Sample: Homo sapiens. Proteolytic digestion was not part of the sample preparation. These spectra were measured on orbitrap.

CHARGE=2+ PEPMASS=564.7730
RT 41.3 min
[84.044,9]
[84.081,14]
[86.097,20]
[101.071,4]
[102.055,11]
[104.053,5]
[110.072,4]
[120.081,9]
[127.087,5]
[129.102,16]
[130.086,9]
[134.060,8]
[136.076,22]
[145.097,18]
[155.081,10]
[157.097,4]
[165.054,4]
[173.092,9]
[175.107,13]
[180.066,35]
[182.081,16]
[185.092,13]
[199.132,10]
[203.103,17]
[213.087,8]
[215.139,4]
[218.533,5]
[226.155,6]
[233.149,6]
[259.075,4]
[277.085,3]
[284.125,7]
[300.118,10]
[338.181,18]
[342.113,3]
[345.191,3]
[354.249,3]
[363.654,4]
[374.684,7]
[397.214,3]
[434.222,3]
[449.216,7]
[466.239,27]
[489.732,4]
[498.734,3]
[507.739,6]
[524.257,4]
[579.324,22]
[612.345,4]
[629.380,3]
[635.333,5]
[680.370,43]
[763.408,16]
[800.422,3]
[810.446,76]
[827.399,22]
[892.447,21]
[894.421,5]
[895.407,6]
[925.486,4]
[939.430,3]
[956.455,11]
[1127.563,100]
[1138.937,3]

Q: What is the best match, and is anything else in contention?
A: ATEM(+15.99)TLQRY - 0.99

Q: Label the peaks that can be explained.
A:
y1 182.081
y2 338.181
y3 466.239
y4 579.324
y5 680.370
y6 827.399
y7 956.455
b2 173.092
y3-NH3 449.216
y6-CH4SO 763.408
y7-CH4SO 892.447
y7-NH3 939.430
b2-H2O 155.081
b3-H2O 284.125
a2 145.097
E-H2O immonium 84.044
L/I immonium 86.097
Q immonium 101.071
E immonium 102.055
M immonium 104.053
Y immonium 136.076

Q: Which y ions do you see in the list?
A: y1, y2, y3, y4, y5, y6 and y7.

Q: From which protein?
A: Serine/threonine-protein kinase SMG1 (SMG1, Q96Q15), residues 2705 to 2713.